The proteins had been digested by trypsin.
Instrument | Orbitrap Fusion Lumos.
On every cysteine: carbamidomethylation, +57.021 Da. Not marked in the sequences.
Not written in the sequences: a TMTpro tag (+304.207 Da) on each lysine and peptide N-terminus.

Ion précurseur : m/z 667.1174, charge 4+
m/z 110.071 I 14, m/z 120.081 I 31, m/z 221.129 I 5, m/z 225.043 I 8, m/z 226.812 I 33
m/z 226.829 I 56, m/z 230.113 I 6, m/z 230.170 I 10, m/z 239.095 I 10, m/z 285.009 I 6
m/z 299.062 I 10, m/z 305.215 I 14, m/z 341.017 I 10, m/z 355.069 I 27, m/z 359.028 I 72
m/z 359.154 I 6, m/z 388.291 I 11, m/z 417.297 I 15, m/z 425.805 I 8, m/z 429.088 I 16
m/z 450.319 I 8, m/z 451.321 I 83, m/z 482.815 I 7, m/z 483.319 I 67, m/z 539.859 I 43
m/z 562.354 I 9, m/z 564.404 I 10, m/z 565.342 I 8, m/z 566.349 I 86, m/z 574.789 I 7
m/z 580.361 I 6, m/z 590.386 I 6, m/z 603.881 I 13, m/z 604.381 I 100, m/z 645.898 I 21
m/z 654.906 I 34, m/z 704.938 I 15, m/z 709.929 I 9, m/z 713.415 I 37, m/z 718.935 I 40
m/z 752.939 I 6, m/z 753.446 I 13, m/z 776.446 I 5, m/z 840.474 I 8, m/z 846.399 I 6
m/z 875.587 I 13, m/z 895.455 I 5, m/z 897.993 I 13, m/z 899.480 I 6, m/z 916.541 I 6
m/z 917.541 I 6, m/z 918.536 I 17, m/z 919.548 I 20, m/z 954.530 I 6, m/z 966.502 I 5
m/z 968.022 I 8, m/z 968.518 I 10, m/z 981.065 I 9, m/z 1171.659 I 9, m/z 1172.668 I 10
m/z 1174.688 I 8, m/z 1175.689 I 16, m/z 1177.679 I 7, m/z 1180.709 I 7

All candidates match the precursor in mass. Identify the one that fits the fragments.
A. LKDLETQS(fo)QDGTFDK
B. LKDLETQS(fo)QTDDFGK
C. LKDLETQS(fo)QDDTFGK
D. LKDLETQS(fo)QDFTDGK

A
Matched b and y ions stand at 12 for A, 9 for B, 10 for C and 10 for D.

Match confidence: probable, 85%
Annotated peaks: 120.081 = imm(F), 230.113 = internal-TQ, 305.215 = intact tag, 359.154 = internal-ETQ, 425.805 = b2++, 451.321 = y1, 483.319 = b3++, 539.859 = b4++, 566.349 = y2, 604.381 = b5++, 645.898 = b6-H2O++, 654.906 = b6++, 709.929 = b7-H2O++, 713.415 = y3, 718.935 = b7++, 776.446 = b8++, 840.474 = b9++, 897.993 = b10++, 968.022 = b12-H2O++, 968.518 = b12-H2O++ isotope